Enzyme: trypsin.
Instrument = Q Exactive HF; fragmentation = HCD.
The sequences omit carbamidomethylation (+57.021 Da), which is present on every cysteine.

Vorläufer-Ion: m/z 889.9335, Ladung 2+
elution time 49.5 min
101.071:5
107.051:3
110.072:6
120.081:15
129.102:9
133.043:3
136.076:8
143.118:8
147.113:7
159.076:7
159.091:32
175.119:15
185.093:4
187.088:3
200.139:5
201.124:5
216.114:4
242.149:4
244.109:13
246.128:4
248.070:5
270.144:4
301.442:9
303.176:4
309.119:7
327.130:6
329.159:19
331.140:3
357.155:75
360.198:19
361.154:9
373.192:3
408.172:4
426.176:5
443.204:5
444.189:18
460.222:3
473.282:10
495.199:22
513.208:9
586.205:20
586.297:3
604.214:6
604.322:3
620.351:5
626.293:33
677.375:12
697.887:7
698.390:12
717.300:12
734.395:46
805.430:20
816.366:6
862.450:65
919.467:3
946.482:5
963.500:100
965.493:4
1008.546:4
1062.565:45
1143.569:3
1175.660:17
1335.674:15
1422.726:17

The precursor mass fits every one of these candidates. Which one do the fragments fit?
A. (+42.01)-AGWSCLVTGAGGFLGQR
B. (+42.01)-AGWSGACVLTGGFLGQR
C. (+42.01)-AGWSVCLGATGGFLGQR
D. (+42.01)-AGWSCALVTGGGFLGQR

Select A ((+42.01)-AGWSCLVTGAGGFLGQR). Counting the matched b and y ions gives 19 for A, 12 for B, 13 for C and 13 for D.

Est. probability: 0.99
Identified fragments: {"101.071": "imm(Q)", "120.081": "imm(F)", "133.043": "imm(C(cam))", "159.076": "TG internal", "159.091": "imm(W)", "175.119": "y1", "201.124": "VT internal", "216.114": "GW-CO internal", "244.109": "GW internal", "248.070": "SC internal", "303.176": "y2", "329.159": "a3", "331.140": "GWS internal", "357.155": "b3", "360.198": "y3", "361.154": "SCL internal", "373.192": "CLV internal", "426.176": "b4-H2O", "444.189": "b4", "460.222": "SCLV internal", "473.282": "y4", "586.205": "b5-H2O", "604.214": "b5", "620.351": "y5", "677.375": "y6", "717.300": "b6", "734.395": "y7", "805.430": "y8", "816.366": "b7", "862.450": "y9", "946.482": "y10-NH3", "963.500": "y10", "1062.565": "y11", "1175.660": "y12", "1335.674": "y13", "1422.726": "y14"}